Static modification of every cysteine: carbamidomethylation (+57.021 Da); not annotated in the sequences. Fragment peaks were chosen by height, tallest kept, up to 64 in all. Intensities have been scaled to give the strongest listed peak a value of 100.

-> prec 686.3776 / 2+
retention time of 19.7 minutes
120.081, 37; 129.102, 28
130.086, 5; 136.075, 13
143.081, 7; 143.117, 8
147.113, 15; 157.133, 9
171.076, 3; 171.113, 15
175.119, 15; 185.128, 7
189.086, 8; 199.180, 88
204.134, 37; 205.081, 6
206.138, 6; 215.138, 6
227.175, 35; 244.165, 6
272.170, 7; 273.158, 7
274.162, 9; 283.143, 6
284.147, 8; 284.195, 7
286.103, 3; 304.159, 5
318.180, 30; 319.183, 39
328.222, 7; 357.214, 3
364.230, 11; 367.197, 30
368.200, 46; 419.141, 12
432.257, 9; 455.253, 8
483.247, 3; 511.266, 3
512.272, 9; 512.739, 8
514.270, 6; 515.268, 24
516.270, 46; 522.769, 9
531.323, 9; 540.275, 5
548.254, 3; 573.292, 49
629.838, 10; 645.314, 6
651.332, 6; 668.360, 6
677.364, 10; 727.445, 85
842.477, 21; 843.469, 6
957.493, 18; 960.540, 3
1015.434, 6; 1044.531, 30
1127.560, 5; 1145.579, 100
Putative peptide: LITSDDPVVKER
Match confidence: very strong
Modifications: none; Chemical formula: C59H102N16O21; Theoretical neutral mass: 1370.7405 Da; Precursor error: +0.1 ppm; Bonds covered: 10 of 11; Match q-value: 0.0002; Measured neutral mass: 1370.741 Da
Labelled peaks: int(TS-H2O) at 171.076, y1+ at 175.119, int(TS) at 189.086, a2+ at 199.180, int(IT) at 215.138, b2+ at 227.175, y2+ at 304.159, b3+ at 328.222, int(VKE) at 357.214, y6++ at 364.230, int(TSDD) at 419.141, y3+ at 432.257, b5-H2O+ at 512.272, y9++ at 522.769, y4+ at 531.323, y10++ at 573.292, y11++ at 629.838, b6+ at 645.314, precursor-H2O++ at 677.364, y6+ at 727.445, y7+ at 842.477, y8+ at 957.493, y9+ at 1044.531, y10-H2O+ at 1127.560, y10+ at 1145.579

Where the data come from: The peptides result from digestion with trypsin. Ions fragmented via HCD.